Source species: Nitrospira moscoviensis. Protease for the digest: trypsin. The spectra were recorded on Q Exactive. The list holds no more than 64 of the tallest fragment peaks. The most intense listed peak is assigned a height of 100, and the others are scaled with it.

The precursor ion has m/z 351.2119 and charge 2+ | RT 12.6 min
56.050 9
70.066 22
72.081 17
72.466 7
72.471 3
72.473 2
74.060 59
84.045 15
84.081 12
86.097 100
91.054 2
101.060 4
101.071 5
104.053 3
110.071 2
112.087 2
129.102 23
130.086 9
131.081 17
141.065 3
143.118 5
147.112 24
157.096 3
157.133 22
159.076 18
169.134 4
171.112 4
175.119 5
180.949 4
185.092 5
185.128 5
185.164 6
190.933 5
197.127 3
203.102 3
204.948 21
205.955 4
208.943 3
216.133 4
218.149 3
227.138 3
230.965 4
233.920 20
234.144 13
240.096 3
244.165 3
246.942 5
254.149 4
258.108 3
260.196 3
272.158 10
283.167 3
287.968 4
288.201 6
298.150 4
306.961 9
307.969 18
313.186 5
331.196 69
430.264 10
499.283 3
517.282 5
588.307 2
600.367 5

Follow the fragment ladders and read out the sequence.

Precursor m/z 351.2119 at 2+ works out to 700.409 Da neutral mass.

y series, C-terminal residue first, counted from water plus a proton (19.018):
y1 147.112: +128.094 = K
y2 234.144: +87.032 = S
y3 331.196: +97.052 = P
y4 430.264: +99.068 = V
y6 600.367: +170.103 = tentatively A + V, or G + L/I, order unknown
End of the y ladder to MH+: 101.05 = T

Beginning at a proton (1.007), read the b ions from the N-terminus:
b2 159.076: +158.069 = tentatively A + S, or G + T, order unknown
b3 272.158: +113.082 = L/I

Between the cleavages of b 159.076 and y 600.367, by the precursor mass: 57.02 = G

TGLVPSK, calculated mass 700.412 Da, is the peptide that was matched. These steps cannot tell L from I.

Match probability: 0.99
Ions assigned: 70.066 immonium P | 72.081 immonium V | 74.060 a1 | 84.081 immonium K-NH3 | 86.097 immonium L/I | 129.102 y1-H2O | 130.086 y1-NH3 | 131.081 a2 | 141.065 b2-H2O | 143.118 GL-CO internal | 147.112 y1 | 157.096 PS-CO internal | 159.076 b2 | 169.134 VP-CO internal | 171.112 GL internal | 185.092 PS internal | 197.127 VP internal | 216.133 y2-H2O | 234.144 y2 | 244.165 a3 | 254.149 b3-H2O | 272.158 b3 | 313.186 y3-H2O | 331.196 y3 | 430.264 y4 | 600.367 y6